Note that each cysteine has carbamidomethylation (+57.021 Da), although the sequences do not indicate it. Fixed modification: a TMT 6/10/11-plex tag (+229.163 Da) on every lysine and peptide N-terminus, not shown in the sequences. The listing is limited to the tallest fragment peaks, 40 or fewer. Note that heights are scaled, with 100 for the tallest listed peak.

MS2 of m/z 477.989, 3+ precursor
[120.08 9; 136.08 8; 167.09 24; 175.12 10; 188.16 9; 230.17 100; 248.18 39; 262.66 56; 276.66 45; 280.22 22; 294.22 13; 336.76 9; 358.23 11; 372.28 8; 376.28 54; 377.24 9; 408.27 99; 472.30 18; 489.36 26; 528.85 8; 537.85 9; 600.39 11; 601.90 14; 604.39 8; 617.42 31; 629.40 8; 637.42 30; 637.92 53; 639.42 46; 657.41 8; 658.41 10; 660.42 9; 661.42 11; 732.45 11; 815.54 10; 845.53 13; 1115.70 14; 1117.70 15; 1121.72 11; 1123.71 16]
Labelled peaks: 376.28 [y1], 617.42 [y4], 732.45 [y5], 845.53 [y6], 294.22 [b1++], 815.54 [b3], 408.27 [b3++], 528.85 [b6++], 600.39 [y4-NH3], 230.17 [intact tag]
Sequences that fit:
#1 KLDGLAK [more likely than not]
#2 KLDGALK [less likely]
Two adjacent residues could be the other way round.

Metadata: Sample from Homo sapiens. The sample: material: lung tissue; clinical group: never-smoker lung adenocarcinoma without EGFR or ALK alteration; extract: tryptic peptides, high-pH reversed-phase fraction, global proteome; fraction: 21. Protease for the digest: trypsin. Fragment spectra were generated by HCD and measured on Q Exactive.